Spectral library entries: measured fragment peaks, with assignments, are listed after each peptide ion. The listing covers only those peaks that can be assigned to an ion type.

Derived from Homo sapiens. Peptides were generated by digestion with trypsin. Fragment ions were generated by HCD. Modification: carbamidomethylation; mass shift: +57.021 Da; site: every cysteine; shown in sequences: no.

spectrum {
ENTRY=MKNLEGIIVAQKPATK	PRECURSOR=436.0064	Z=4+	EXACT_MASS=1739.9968
#Ion m/z,Height,ion
743.44,100,y_7
129.10,38,y_1-H2O
416.25,31,y_4
143.12,21,GI-CO internal
185.16,20,IV-CO internal
104.05,18,immonium M
421.76,18,y_8^2+
372.22,17,y_7^2+
672.40,16,y_6
147.11,14,y_1
102.06,11,immonium E
842.51,11,y_8
171.11,10,GI internal
544.34,10,y_5
478.30,10,y_9^2+
130.09,9,y_1-NH3
284.20,8,GII internal
213.16,8,IV internal
101.07,6,immonium Q
563.35,6,y_11^2+
248.16,5,y_2
655.37,5,y_6-NH3
328.19,5,y_6-NH3^2+
398.24,5,y_4-H2O
200.14,4,NL-CO internal
786.41,4,b_7
200.10,4,AQ internal
725.43,4,y_7-H2O
374.18,4,b_3
955.58,4,y_9
487.27,4,b_4
270.14,4,PAT internal
228.13,3,NL internal
299.17,2,VAQ internal
}
ID confidence: 99%

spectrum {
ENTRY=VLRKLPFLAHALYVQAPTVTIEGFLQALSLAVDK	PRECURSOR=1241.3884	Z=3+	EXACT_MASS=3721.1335
#Ion m/z,Height,ion
911.05,100,b_16^2+
875.53,56,b_15^2+
762.47,52,b_13^2+ isotope
761.97,49,b_13^2+
811.50,44,b_14^2+
680.44,43,b_12^2+
1902.07,38,y_18
623.90,34,b_11^2+
1390.77,29,y_13
1261.72,26,y_12
632.36,20,y_6
1059.64,19,b_19^2+
1604.90,18,y_15
432.25,15,y_4
944.55,14,y_9
1822.09,14,b_16 isotope
588.38,13,b_10^2+
816.49,13,y_8
1038.69,12,b_9
1057.63,11,y_10
1231.23,11,b_22^2+
1973.10,11,y_19
1051.13,10,b_19-NH3^2+
1504.85,10,y_14 isotope
610.45,10,b_5
262.14,10,y_2
1101.65,10,b_20-NH3^2+
1166.72,9,b_21^2+
1175.75,9,b_10
1110.17,9,b_20^2+
361.21,9,y_3
1821.10,9,b_16
1503.84,8,y_14
110.07,8,immonium H
1157.69,8,b_21-H2O^2+
1001.60,8,b_18-NH3^2+
1333.27,7,b_24^2+
545.33,7,y_5
1204.69,6,y_11
147.11,6,y_1
209.10,6,AH internal
}
ID confidence: 99%

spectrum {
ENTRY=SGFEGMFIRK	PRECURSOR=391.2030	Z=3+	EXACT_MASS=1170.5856
#Ion m/z,Height,ion
120.08,100,immonium F
751.43,32,y_6
177.10,28,GF-CO internal
563.37,24,y_4
431.73,17,y_7-H2O^2+
249.12,15,FE-CO internal
117.07,14,a_2
880.47,14,y_7
147.11,12,y_1
145.06,12,b_2
205.10,12,GF internal
416.30,11,y_3
129.10,10,y_1-H2O
440.74,9,y_7^2+
233.16,8,FI-CO internal
376.22,8,y_6^2+
130.09,8,y_1-NH3
261.16,8,FI internal
303.21,7,y_2
104.05,7,immonium M
542.79,6,y_9^2+
277.12,6,FE internal
514.27,6,y_8^2+
694.41,5,y_5
334.14,5,GFE internal
282.19,5,y_4^2+
102.06,5,immonium E
862.46,3,y_7-H2O
286.19,3,y_2-NH3
187.07,2,EG internal
159.08,2,EG-CO internal
347.71,2,y_5^2+
}
ID confidence: 99%

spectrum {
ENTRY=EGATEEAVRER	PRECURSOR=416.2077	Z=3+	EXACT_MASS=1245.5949
#Ion m/z,Height,ion
444.73,100,y_7^2+
495.26,90,y_8^2+
380.21,76,y_6^2+
175.12,41,y_1
435.73,33,y_7-H2O^2+
315.69,27,y_5^2+
530.77,25,y_9^2+
559.29,22,y_10^2+
169.06,15,b_2-H2O
102.06,14,a_1
145.10,10,AT-CO internal
486.25,10,y_8-H2O^2+
371.20,9,y_6-H2O^2+
341.15,8,b_4-H2O
231.10,8,TE internal
521.77,8,y_9-H2O^2+
203.10,7,TE-CO internal
173.09,7,AT internal
112.09,6,immonium R-NH3
155.08,6,AT-H2O internal
158.09,6,y_1-NH3
443.24,6,y_3-NH3
213.09,6,TE-H2O internal
187.07,5,b_2
613.34,5,y_5-NH3
240.10,5,b_3-H2O
280.17,5,y_4^2+
330.51,4,y_8^3+
}
ID confidence: 99%

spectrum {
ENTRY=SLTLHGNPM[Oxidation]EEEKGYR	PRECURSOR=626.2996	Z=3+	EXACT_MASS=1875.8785
#Ion m/z,Height,ion
173.13,100,a_2
110.07,70,immonium H
731.82,45,y_12^2+
699.82,45,y_12-CH4SO^2+
577.76,40,y_9^2+
201.12,39,b_2
781.38,32,y_6
302.17,31,b_3
523.29,29,y_4
723.37,29,b_7
284.16,28,b_3-H2O
175.12,26,y_1
395.20,26,y_3
895.43,24,y_15^2+
910.42,24,y_7
663.29,23,y_11^2+
652.33,21,y_5
136.08,19,immonium Y
309.13,16,HGN internal
545.76,11,y_9-CH4SO^2+
631.29,10,y_11-CH4SO^2+
559.59,10,y_14^3+
352.20,9,TLH internal
788.36,8,y_13^2+
}
ID confidence: 99%

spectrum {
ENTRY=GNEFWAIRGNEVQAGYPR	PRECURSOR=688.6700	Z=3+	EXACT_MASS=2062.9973
#Ion m/z,Height,ion
808.92,100,y_14^2+
715.88,54,y_13^2+
691.35,47,y_6
175.12,43,y_1
172.07,41,b_2
882.45,41,y_15^2+
155.05,33,b_2-NH3
249.12,32,EF-CO internal
563.30,28,y_5
255.15,28,y_2-NH3
301.11,27,b_3
284.09,23,b_3-NH3
492.26,21,y_4
277.12,21,EF internal
272.17,20,y_2
947.48,19,y_16^2+ isotope
1090.52,16,y_10
680.36,16,y_12^2+
259.11,15,EF-H2O internal
946.97,9,y_16^2+
244.09,9,NE internal
159.09,8,immonium W
800.42,8,y_14-NH3^2+
790.42,8,y_7
1145.54,7,b_10
}
ID confidence: 99%